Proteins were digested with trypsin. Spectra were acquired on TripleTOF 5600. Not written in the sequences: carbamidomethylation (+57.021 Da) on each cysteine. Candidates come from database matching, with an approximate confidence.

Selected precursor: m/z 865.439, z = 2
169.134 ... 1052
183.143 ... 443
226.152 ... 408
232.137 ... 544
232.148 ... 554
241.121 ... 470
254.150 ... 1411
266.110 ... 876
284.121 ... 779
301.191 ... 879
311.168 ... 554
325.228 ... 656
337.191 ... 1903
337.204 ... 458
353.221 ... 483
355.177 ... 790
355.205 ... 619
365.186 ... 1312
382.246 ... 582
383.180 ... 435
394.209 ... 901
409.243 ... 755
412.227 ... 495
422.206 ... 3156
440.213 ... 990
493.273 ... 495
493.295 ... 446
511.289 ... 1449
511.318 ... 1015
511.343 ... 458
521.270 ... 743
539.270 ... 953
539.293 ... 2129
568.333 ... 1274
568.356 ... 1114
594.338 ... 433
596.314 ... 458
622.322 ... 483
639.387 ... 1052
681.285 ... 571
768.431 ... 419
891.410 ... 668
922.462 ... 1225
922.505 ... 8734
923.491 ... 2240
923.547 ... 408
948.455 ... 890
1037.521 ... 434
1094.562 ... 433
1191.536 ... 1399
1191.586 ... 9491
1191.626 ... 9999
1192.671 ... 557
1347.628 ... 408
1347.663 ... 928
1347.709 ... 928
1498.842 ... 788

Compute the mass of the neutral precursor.
The calculation (m/z − 1.00728) × 2 returns 1728.863 Da.

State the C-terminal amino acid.
Lysine (K).

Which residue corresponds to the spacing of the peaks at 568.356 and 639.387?
Gap 71.031: alanine (A), residue mass 71.037.

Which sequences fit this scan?
EGPVGVPGDPGEAGPIGPK 0.99

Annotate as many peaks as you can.
y13 1191.586; y10 922.505; b5-H2O 422.206; b6 539.293; a6 511.289; internal-GPV 254.150; b4-H2O 365.186; y6 568.356; y7 639.387; y5 511.318; b5 440.213; y12-NH3^2+ 539.270; y15 1347.709; y3 301.191; b3-H2O 266.110; b3 284.121; b6-H2O 521.270; internal-PVGV 353.221; y13^2+ 596.314; y11 1037.521; y12 1094.562; y8 768.431

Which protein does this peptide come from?
Collagen alpha-1(VI) chain (COL6A1, P12109), residues 457 to 475.

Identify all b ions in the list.
b3, b5 and b6.